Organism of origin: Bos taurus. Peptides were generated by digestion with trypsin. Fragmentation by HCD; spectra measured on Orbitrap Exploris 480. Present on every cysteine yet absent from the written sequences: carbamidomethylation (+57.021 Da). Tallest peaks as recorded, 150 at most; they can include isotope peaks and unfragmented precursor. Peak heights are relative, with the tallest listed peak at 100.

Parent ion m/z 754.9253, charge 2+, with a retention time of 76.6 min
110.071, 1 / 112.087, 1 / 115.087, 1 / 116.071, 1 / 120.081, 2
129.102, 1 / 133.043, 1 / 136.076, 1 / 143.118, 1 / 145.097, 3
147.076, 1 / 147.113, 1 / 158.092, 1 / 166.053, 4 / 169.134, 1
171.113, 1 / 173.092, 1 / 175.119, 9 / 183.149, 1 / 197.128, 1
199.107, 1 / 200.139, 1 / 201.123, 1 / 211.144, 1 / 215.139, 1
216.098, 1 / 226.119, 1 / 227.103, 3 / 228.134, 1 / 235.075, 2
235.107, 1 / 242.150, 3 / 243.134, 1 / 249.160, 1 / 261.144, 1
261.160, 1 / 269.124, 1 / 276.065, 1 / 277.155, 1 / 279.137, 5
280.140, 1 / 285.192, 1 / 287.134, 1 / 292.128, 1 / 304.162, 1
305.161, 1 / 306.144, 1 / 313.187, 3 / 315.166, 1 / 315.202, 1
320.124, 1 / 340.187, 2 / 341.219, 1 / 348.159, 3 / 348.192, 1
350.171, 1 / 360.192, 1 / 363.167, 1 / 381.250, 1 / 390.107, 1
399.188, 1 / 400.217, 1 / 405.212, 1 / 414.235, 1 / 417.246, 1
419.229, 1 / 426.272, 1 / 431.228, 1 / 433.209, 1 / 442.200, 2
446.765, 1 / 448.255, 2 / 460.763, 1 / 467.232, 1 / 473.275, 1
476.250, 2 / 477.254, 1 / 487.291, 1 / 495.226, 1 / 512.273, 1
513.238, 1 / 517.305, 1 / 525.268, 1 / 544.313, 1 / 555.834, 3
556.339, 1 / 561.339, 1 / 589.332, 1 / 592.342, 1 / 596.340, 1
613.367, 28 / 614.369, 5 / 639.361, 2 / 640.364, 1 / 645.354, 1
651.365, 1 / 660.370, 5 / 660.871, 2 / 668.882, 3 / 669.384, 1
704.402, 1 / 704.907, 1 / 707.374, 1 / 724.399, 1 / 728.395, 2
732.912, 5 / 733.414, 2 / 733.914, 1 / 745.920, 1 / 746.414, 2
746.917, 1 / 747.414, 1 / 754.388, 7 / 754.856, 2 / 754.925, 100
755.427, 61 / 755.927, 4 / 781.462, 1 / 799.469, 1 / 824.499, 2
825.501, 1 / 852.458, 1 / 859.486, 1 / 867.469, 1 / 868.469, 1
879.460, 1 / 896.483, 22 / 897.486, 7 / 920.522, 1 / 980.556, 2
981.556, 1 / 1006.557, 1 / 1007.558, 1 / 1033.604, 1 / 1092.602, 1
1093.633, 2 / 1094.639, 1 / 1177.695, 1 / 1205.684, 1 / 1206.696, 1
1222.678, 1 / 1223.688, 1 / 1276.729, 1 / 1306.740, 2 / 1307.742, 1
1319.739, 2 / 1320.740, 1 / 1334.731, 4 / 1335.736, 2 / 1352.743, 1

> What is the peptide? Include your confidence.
{"TAPELLRDPVLER": "99%"}

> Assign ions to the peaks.
175.119 y1, 304.162 y2, 417.246 y3, 613.367 y5, 728.395 y6, 555.834 y9++, 668.882 y11++, 704.402 y12++, 173.092 b2, 399.188 b4, 512.273 b5, 781.462 b7, 896.483 b8, 1092.602 b10, 1205.684 b11, 1334.731 b12, 158.092 y1-NH3, 287.134 y2-NH3, 400.217 y3-NH3, 596.340 y5-NH3, 867.469 y7-NH3, 980.556 y8-NH3, 1093.633 y9-NH3, 1222.678 y10-NH3, 1319.739 y11-NH3, 660.370 y11-NH3++, 879.460 b8-NH3, 145.097 a2, 242.150 a3, 1177.695 a11, 1306.740 a12, 745.920 parent-H2O++, 746.414 parent-NH3++, 754.925 parent++, 169.134 internal-PV-CO, 197.128 internal-PV, 199.107 internal-PE-CO, 215.139 internal-EL-CO, 227.103 internal-PE, 243.134 internal-EL, 340.187 internal-PEL, 724.399 internal-PELLRD, 112.087 immonium R-NH3, 556.339 y9++ 13C, 614.369 y5 13C, 660.871 y11-NH3++ 13C, 669.384 y11++ 13C, 704.907 y12++ 13C, 746.917 parent-NH3++ 13C, 747.414 parent-NH3++ 13C2, 755.427 parent++ 13C, 755.927 parent++ 13C2, 868.469 y7-NH3 13C, 897.486 b8 13C, 981.556 y8-NH3 13C, 1094.639 y9-NH3 13C, 1206.696 b11 13C, 1223.688 y10-NH3 13C, 1307.742 a12 13C, 1320.740 y11-NH3 13C, 1335.736 b12 13C

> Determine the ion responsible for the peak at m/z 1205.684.
That's b11 at m/z 1205.684, in other words the first 11 residues (TAPELLRDPVL), charge 1+.